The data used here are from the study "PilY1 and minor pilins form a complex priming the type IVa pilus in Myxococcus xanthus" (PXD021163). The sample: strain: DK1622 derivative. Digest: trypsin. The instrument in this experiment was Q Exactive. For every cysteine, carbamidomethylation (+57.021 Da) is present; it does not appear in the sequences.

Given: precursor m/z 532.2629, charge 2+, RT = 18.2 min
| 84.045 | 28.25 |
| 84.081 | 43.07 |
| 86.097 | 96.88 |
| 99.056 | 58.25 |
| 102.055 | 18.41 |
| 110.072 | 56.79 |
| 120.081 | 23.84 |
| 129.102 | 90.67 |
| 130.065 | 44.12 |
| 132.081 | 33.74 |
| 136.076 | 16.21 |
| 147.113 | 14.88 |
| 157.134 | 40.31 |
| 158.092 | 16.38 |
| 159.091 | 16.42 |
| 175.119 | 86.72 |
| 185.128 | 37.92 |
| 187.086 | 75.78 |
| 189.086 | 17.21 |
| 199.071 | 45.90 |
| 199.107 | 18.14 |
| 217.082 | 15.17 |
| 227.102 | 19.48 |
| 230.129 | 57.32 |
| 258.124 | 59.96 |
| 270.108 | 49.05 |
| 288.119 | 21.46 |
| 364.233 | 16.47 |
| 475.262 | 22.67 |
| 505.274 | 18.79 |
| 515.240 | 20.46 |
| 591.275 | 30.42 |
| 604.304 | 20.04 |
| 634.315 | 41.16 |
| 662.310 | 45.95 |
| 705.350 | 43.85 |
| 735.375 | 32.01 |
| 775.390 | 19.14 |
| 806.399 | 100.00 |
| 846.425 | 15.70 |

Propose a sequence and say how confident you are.
AWTTEQATR [confident]

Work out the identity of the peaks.
  175.12 y(1) +R
  475.26 y(4) +QAT
  604.30 y(5) +E
  705.35 y(6) +T
  806.40 y(7) +T
  258.12 b(2) +AW
  158.09 y(1)-17
  230.13 a(2)
  84.05 immonium E-18
  102.06 immonium E
  159.09 immonium W
Looks chimeric with: DTALATEADR (2+, m/z 531.76): b(2) 217.08, b(3) 288.12, y(5) 591.28, y(6) 662.31, y(7) 775.39, y(8) 846.43